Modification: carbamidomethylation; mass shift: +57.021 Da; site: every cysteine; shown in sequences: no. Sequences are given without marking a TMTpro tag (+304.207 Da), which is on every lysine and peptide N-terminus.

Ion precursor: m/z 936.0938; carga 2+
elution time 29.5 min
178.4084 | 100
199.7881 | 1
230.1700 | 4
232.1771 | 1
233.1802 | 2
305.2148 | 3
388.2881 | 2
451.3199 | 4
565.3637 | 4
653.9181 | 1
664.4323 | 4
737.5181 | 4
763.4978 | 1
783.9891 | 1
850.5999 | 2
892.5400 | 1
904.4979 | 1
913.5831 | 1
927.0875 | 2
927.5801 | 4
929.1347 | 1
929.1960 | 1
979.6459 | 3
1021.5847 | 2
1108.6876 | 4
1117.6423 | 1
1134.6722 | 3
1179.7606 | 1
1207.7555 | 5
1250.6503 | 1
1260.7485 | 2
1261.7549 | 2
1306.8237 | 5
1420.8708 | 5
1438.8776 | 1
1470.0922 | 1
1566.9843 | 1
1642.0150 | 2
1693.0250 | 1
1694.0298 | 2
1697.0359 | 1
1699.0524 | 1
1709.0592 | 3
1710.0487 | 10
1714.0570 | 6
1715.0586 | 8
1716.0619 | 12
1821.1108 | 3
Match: KLEEVVNK
Reliability: almost certain
Mods: only the fixed ones
Chemical formula: C66[13C]21H150N14[15N]6O23
Share of listed intensity explained: 25%
Cleavages seen: 7 of 7
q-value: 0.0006
Source protein: Zinc finger CCCH domain-containing protein 15 (ZC3H15, Q8WU90)
Peak labels: b6 at 1306.8237, b5 at 1207.7555, b7 at 1420.8708, y2 at 565.3637, b4 at 1108.6876, y1 at 451.3199, y3 at 664.4323, parent-NH3++ at 927.5801, b1 at 737.5181, b3 at 979.6459, y7 at 1134.6722, whole tag at 305.2148, y6 at 1021.5847, parent-H2O++ at 927.0875, b2 at 850.5999, a5 at 1179.7606, y5 at 892.5400, y4 at 763.4978, y7-NH3 at 1117.6423, b6++ at 653.9181

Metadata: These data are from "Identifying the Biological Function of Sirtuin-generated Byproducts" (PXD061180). Derived from Homo sapiens. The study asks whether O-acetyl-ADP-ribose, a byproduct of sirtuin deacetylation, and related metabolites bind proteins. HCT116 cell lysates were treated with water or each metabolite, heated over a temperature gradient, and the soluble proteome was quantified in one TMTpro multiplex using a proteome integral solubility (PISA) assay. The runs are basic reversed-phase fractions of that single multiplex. Experimental condition: strain: HCT116; material: cell lysate; extract: soluble fraction after 48-58 °C heat gradient; multiplexed treatments: water control, O-acetyl-ADP-ribose, ADP-ribose, nicotinamide, NAD, AMP (1 mM each). The protein sample was treated with trypsin for digestion. Mass spectrometer: Orbitrap Fusion Lumos. Fragmentation method: HCD.